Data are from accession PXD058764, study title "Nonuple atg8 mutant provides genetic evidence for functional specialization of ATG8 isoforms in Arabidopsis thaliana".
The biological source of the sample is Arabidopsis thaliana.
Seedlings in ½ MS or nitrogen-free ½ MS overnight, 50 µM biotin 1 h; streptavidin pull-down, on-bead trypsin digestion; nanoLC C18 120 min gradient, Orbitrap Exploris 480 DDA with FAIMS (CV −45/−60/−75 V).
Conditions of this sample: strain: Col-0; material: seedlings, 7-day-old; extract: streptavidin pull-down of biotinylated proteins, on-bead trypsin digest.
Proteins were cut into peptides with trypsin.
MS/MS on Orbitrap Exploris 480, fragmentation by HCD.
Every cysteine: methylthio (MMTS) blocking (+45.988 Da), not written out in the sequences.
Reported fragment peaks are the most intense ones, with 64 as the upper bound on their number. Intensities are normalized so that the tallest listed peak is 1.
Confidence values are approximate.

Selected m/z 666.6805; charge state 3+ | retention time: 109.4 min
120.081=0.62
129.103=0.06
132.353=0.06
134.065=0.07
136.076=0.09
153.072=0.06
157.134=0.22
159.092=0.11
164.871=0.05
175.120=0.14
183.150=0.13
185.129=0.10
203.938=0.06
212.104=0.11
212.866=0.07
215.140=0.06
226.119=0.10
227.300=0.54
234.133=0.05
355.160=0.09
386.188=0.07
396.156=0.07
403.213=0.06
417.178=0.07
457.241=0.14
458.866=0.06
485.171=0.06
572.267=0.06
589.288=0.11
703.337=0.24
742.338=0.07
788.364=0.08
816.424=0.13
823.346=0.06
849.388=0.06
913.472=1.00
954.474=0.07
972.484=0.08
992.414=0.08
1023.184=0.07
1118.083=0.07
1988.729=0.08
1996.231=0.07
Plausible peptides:
* ALFGPQETQIPLNWPMR (prob. 0.99)
Calculated mass: 1997.0193 Da
Intensity explained: 59%
Measured neutral mass: 1997.020 Da
Stretches of unproven order: A1-L2, F3-Q9, P15-M16
Labelled peaks:
* 120.081 = F immonium
* 157.134 = a2
* 159.092 = W immonium
* 175.120 = y1
* 185.129 = b2
* 226.119 = internal PQ
* 355.160 = internal PQE
* 386.188 = y3-NH3
* 403.213 = y3
* 457.241 = y7++
* 572.267 = y4-NH3
* 589.288 = y4
* 703.337 = y5
* 816.424 = y6
* 913.472 = y7
* 954.474 = b9-H2O
* 972.484 = b9